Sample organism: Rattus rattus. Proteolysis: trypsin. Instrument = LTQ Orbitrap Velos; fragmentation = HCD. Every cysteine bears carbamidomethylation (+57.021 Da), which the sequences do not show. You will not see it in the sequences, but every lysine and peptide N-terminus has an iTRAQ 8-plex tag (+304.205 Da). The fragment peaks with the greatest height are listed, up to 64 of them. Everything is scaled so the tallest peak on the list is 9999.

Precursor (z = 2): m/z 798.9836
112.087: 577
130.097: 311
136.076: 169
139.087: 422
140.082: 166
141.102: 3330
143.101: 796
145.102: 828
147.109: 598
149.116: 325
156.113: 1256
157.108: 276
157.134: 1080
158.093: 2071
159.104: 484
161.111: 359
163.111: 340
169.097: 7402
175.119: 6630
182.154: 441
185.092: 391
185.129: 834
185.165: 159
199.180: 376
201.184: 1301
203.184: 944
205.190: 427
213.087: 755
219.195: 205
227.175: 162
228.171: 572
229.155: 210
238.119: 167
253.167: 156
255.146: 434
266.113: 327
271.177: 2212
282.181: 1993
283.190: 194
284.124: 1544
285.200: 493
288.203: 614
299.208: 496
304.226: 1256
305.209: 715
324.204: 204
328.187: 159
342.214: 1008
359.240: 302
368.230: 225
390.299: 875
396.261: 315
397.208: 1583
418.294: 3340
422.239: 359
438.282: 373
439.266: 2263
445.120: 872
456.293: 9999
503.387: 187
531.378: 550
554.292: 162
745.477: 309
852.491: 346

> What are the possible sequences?
LIVDPALDPALR
Certainty: very strong, 99%

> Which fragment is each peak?
y4 456.293 | int. PA 169.097 | y1 175.119 | b1 418.294 | int. PA-CO 141.102 | y4-NH3 439.266 | y2-NH3 271.177 | y1-NH3 158.093 | int. PAL 282.181 | int. DPAL 397.208 | int. DPA 284.124 | int. AL-CO 157.134 | y3-NH3 342.214 | a1 390.299 | int. AL 185.129 | int. DP 213.087 | intact tag 305.209 | y2 288.203 | imm R-NH3 112.087 | b2 531.378 | int. DP-CO 185.092 | y4-H2O 438.282 | y8 852.491 | b4 745.477 | y3 359.240 | y1-H2O 157.108 | int. PAL isotope 283.190 | a2 503.387 | y5-NH3 554.292 | int. IVD 328.187